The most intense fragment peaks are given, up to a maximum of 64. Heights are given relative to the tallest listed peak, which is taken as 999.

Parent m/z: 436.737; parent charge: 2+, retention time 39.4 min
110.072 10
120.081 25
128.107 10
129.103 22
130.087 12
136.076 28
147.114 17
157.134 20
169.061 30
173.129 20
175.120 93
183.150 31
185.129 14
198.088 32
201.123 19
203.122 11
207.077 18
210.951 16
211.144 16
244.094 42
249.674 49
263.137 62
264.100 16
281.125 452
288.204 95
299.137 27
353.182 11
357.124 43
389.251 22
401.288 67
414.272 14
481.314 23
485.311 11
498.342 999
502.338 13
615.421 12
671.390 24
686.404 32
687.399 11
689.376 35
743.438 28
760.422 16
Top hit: EGGMPLLR - 99%
Matched intensity: 60%
Organism: Homo sapiens
Residues whose order the peaks leave open: E1-G2
Peaks accounted for:
175.120,y1
288.204,y2
401.288,y3
498.342,y4
249.674,y4++
686.404,y6
244.094,b3
481.314,y4-NH3
169.061,b2-H2O
357.124,b4-H2O
183.150,int PL-CO
211.144,int PL

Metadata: Sample origin: Homo sapiens. The protease here was trypsin. Ions fragmented via HCD.